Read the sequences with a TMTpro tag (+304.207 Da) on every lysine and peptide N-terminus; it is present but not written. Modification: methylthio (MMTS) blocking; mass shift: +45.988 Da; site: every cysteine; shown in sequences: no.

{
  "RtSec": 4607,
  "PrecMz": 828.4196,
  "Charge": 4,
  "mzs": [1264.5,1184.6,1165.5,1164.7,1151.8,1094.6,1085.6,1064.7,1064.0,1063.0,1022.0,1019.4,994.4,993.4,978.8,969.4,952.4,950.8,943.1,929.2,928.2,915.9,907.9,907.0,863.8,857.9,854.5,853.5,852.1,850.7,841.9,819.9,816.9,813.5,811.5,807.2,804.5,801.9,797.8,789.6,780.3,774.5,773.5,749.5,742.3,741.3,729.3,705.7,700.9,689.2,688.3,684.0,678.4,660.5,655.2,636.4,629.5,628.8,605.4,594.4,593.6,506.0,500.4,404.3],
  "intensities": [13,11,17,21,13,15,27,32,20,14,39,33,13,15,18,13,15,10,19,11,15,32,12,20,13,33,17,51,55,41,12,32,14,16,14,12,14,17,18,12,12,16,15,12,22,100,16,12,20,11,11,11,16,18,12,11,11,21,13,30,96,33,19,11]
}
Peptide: YDSAPATDGSGTALGWTVAWKN(+0.98)NYR
Chance of being right: 40%
Lower-ranked matches: YDSAPATDGSGTALGWTVAWKNN(+0.98)YR - 15%; something else - 45%
Precursor neutral mass: 3309.649 Da
Interpreted peaks (top candidate): 593.6 y6(2+) | 678.4 y8(2+) | 850.7 y11(2+) | 907.0 y12(2+) | 1022.0 y15(2+) | 857.9 y21(3+) | 741.3 b4 | 506.0 b7(2+) | 928.2 b16(2+) | 978.8 b17(2+) | 628.8 y7(2+) or y13(3+) | 742.3 b4 M+1

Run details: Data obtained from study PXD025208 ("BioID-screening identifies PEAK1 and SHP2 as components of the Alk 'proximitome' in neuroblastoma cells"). organism=Homo sapiens. Sample details: strain: neuroblastoma cell line expressing inducible ALK-BirA*; material: cells; extract: streptavidin pull-down of biotinylated proteins. The peptides result from digestion with trypsin. Measured on Orbitrap Fusion Lumos (CID). The fragment scans are low resolution (about ±0.5 m/z).